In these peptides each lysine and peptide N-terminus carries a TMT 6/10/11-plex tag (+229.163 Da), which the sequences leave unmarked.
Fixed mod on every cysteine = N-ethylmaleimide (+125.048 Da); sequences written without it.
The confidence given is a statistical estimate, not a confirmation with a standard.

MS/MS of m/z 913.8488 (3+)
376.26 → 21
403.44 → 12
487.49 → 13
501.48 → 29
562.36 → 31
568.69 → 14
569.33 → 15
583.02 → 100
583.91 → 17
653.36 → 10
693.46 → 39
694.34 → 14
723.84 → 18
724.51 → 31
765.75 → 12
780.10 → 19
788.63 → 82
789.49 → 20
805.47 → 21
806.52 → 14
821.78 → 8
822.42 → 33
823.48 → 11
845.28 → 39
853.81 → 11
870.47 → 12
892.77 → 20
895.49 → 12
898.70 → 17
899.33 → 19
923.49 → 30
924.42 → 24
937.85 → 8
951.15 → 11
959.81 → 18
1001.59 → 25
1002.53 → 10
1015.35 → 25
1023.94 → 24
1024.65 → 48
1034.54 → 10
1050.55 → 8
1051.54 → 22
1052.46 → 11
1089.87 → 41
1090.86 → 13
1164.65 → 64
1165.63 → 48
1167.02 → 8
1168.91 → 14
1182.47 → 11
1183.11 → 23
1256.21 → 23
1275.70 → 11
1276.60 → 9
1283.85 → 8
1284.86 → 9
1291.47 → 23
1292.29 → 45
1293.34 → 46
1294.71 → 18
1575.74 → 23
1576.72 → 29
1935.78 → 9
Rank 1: FAKPVYPGQT(fo)LQTEMWK
Match confidence: 80%
Other candidates: none
Measured neutral mass: 2738.525 Da
Ions assigned:
376.26 → y1
403.44 → b3 2+
501.48 → b5 2+
562.36 → y2
583.02 → b6 2+ or y7 2+
693.46 → y3
694.34 → y3 M+1
723.84 → b9 2+
788.63 → b10 2+ or y11 2+
805.47 → b3
806.52 → b3 M+1
822.42 → y4
823.48 → y4 M+1
845.28 → b11 2+
923.49 → y5
959.81 → b13 2+
1001.59 → b5
1002.53 → b5 M+1
1023.94 → b14 2+
1034.54 → y6-NH3
1051.54 → y6
1052.46 → y6 M+1
1089.87 → b15 2+
1164.65 → y7 or b6
1183.11 → b16 2+
1575.74 → y11 or b10

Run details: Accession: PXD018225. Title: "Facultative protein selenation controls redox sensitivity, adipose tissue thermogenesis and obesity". The sample is from Mus musculus. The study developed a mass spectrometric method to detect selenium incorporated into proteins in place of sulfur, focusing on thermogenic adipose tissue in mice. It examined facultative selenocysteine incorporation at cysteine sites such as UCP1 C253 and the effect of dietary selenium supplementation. For digestion, trypsin was used. MS/MS on LTQ Orbitrap Velos, fragmentation by CID. Fragment tolerance: 0.5 m/z.